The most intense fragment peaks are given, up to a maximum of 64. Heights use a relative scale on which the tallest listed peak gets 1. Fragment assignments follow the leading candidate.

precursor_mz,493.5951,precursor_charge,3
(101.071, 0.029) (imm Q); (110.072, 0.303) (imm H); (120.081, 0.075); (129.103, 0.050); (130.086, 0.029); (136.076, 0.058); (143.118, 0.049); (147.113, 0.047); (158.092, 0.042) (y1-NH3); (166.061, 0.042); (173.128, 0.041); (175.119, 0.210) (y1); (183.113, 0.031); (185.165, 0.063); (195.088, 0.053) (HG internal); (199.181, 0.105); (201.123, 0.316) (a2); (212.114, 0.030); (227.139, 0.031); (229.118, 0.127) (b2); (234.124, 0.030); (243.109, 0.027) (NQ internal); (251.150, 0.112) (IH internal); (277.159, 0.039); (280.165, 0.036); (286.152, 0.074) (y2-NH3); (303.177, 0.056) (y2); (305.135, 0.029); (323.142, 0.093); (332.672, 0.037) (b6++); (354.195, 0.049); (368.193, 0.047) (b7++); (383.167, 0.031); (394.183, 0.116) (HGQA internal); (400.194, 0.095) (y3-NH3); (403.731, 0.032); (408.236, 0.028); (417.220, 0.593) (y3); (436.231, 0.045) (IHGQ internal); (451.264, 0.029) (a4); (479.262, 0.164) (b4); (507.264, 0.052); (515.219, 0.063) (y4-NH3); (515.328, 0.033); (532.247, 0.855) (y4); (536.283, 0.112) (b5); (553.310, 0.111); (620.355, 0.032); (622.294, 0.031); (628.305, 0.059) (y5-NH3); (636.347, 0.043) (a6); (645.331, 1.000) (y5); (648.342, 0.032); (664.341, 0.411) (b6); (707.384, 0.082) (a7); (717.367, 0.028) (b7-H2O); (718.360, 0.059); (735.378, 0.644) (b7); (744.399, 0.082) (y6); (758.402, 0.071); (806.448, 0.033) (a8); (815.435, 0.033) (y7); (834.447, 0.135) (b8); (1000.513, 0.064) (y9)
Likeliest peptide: DLIHGQAVIDNQR, confident, 99%
Modified residues: none | Chemical formula: C62H103N21O21 | Precursor error: -0.2 ppm | Cleavages seen: 10 of 12 | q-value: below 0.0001 | Organism: Drosophila melanogaster | Neutral mass: 1477.763 Da

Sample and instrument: Organism: Drosophila melanogaster. The protease here was trypsin. Acquisition: HCD on Q Exactive.